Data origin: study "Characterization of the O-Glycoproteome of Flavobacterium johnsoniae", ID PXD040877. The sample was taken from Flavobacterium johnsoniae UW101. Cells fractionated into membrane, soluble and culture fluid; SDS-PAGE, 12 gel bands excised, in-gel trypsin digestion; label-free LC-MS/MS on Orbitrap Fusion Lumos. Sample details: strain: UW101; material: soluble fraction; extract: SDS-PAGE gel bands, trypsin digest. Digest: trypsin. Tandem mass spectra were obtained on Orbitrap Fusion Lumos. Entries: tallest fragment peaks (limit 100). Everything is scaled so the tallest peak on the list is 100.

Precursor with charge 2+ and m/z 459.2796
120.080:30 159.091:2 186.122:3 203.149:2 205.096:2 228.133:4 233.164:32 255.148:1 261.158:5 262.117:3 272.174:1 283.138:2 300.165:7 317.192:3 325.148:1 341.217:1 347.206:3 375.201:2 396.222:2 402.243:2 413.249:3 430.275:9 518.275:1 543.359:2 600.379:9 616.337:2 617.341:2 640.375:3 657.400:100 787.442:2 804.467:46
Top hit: IFGGILNR(+28.03), 90%
PTMs: dimethylation on R8
Precursor mass error: -5.2 ppm
Explained intensity: 95%
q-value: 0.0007
Protein: Bifunctional purine biosynthesis protein PurH (purH, A5FJX9)
Location: 75-82
Neutral mass: 916.545 Da
Order not fixed by the main ion series: none
Peaks accounted for:
120.080: immonium F
186.122: y1-NH3
203.149: y1
205.096: int. FG
228.133: int. LN
233.164: a2
261.158: b2
262.117: int. FGG
300.165: b3-H2O
317.192: y2
341.217: int. ILN
347.206: a4
375.201: b4
413.249: y3-NH3
430.275: y3
543.359: y4
600.379: y5
640.375: y6-NH3
657.400: y6
787.442: y7-NH3
804.467: y7